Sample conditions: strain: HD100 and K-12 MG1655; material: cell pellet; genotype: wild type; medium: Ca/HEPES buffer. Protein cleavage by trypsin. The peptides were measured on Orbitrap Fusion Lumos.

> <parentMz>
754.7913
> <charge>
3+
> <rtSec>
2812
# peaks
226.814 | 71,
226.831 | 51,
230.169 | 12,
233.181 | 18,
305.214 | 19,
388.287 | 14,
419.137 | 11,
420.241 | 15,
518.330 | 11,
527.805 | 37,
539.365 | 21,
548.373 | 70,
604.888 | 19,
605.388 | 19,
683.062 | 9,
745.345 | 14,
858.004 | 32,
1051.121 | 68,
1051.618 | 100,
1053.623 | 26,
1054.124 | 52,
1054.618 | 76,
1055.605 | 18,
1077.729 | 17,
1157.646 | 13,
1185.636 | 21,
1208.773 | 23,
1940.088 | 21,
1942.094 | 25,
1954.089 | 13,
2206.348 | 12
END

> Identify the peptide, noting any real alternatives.
* (+304.21)-DK(+304.21)SDMPK(+304.21)PK(+304.21) (99%)

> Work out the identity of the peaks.
548.373 is y2 | 527.805 is b4^2 | 858.004 is b7^2 | 1208.773 is y5 | 539.365 is y4^2 | 1185.636 is b5 | 605.388 is y5^2+i | 604.888 is y5^2 | 305.214 is tag ion | 1077.729 is y4 | 420.241 is b1 | 1157.646 is a5

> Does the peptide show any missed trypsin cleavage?
missed=1; after K2.

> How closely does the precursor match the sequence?
The calculated m/z comes out at 754.7926, for an error of -1.7 ppm.

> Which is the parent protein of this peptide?
PilZ domain-containing protein (Bd0378, Q6MQT2), residues 145 to 153.